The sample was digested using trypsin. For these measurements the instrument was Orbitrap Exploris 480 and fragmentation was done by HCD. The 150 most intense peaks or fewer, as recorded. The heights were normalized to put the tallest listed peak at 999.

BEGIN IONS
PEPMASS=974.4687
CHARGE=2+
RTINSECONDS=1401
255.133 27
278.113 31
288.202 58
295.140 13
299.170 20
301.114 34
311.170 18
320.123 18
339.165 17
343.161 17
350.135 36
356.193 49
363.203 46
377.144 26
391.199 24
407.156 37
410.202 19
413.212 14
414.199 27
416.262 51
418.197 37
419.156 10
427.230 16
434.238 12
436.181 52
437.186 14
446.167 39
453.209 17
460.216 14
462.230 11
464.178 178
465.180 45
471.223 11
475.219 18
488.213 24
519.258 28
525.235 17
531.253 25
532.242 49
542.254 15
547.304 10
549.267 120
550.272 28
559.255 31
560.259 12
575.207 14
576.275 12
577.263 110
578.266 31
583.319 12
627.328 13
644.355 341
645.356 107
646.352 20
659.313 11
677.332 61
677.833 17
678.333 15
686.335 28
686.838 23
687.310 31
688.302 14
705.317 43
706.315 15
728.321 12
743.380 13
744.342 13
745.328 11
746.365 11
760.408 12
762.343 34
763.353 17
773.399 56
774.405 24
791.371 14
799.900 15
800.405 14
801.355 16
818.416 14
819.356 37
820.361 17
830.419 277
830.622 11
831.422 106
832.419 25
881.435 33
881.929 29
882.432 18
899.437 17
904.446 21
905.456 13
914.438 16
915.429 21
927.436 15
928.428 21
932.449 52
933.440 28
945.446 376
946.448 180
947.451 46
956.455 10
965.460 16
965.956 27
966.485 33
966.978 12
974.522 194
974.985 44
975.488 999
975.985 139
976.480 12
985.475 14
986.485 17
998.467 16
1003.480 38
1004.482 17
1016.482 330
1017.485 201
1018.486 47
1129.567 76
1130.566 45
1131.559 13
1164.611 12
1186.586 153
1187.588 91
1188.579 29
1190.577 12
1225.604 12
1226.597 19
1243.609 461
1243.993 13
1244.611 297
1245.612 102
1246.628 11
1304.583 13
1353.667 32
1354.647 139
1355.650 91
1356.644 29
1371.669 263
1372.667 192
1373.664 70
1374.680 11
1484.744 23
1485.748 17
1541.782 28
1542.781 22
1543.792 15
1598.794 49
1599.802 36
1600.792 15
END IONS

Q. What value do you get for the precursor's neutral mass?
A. 1946.923 Da, i.e. (m/z − 1.00728) × 2.

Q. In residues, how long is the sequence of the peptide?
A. Length: 19 residues.

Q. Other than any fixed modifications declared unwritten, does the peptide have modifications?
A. Yes. On the peptide: deamidation on N12.

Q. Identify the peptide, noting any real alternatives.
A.
1. DAYGGIQGGLAN[Deamidated]GEPMQIR	secure

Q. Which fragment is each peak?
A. 288.202: y2+, 416.262: y3+, 547.304: y4+, 644.355: y5+, 773.399: y6+, 830.419: y7+, 945.446: y8+, 1016.482: y9+, 1129.567: y10+, 1186.586: y11+, 1243.609: y12+, 1371.669: y13+, 686.335: y13++, 1484.744: y14+, 1541.782: y15+, 1598.794: y16+, 799.900: y16++, 881.435: y17++, 350.135: b3+, 407.156: b4+, 464.178: b5+, 577.263: b6+, 705.317: b7+, 762.343: b8+, 819.356: b9+, 932.449: b10+, 1003.480: b11+, 1304.583: b14+, 627.328: y5-NH3+, 927.436: y8-H2O+, 928.428: y8-NH3+, 998.467: y9-H2O+, 1225.604: y12-H2O+, 1226.597: y12-NH3+, 1353.667: y13-H2O+, 1354.647: y13-NH3+, 677.332: y13-H2O++, 446.167: b5-H2O+, 559.255: b6-H2O+, 687.310: b7-H2O+, 688.302: b7-NH3+, 801.355: b9-H2O+, 914.438: b10-H2O+, 915.429: b10-NH3+, 985.475: b11-H2O+, 436.181: a5+, 549.267: a6+, 791.371: a9+, 904.446: a10+, 975.488: a11+, 965.460: prec-H2O++, 965.956: prec-NH3++, 278.113: internal-YGG, 299.170: internal-GIQ, 356.193: internal-GGIQ, 391.199: internal-YGGI, 437.186: a5+ M+1, 465.180: b5+ M+1, 550.272: a6+ M+1, 560.259: b6-H2O+ M+1, 578.266: b6+ M+1, 645.356: y5+ M+1, 677.833: y13-H2O++ M+1, 678.333: y13-H2O++ M+2, 686.838: y13++ M+1, 706.315: b7+ M+1, 763.353: b8+ M+1, 774.405: y6+ M+1, 800.405: y16++ M+1, 820.361: b9+ M+1, 831.422: y7+ M+1, 832.419: y7+ M+2, 881.929: y17++ M+1, 882.432: y17++ M+2, 905.456: a10+ M+1, 946.448: y8+ M+1, 947.451: y8+ M+2, 1004.482: b11+ M+1, 1017.485: y9+ M+1, 1018.486: y9+ M+2, 1130.566: y10+ M+1, 1187.588: y11+ M+1, 1244.611: y12+ M+1, 1245.612: y12+ M+2, 1355.650: y13-NH3+ M+1, 1356.644: y13-NH3+ M+2, 1372.667: y13+ M+1, 1373.664: y13+ M+2, 1485.748: y14+ M+1, 1542.781: y15+ M+1, 1543.792: y15+ M+2, 1599.802: y16+ M+1, 1600.792: y16+ M+2

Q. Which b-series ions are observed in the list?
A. b3, b4, b5, b6, b7, b8, b9, b10, b11 and b14.

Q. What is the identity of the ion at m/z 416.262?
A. m/z: 416.262 | Ion: y3+ | Description: the last 3 residues (QIR), charge 1+